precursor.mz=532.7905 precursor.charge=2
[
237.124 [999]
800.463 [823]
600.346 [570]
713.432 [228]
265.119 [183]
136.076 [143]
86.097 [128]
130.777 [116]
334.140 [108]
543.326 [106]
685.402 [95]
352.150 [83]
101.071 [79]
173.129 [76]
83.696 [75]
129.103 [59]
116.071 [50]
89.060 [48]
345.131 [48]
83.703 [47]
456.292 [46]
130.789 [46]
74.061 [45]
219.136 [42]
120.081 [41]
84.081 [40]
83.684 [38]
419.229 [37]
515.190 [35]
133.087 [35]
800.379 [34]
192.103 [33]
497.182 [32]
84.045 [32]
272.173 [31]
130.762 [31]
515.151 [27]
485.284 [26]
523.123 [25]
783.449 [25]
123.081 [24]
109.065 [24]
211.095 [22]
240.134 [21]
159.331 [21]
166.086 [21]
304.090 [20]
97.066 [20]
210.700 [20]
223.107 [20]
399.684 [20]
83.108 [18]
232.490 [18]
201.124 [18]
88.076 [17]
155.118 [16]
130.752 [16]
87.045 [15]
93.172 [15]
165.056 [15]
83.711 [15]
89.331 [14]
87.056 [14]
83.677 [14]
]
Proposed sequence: TYSLGSALRP (confident)
Elemental formula: C47H77N13O15; Backbone bonds with an ion: 7 of 9; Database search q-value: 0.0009; Precursor neutral mass: 1063.566 Da; Order taken from the database: T1-Y2, A7-L8
Marked peaks: 74.061 [a1], 86.097 [imm. L/I], 116.071 [y1], 136.076 [imm. Y], 173.129 [internal SL-CO], 201.124 [internal SL], 237.124 [a2], 265.119 [b2], 272.173 [y2], 334.140 [b3-H2O], 352.150 [b3], 456.292 [y4], 543.326 [y5], 600.346 [y6], 713.432 [y7], 800.463 [y8]

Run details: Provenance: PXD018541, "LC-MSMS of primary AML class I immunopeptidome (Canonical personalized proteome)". Sample species: Homo sapiens. The study sought tumor-specific antigens for an anti-leukemia vaccine by deep profiling of MHC class I-presented peptides from primary acute myeloid leukemia samples of 19 patients. Immunopeptidomes were searched against personalized canonical proteomes derived from each patient's RNA sequencing. One patient sample was expanded as a xenograft tumor in immunodeficient mice. Protease treatment was omitted before the peptides were measured. Mass spectrometer used: Q Exactive HF.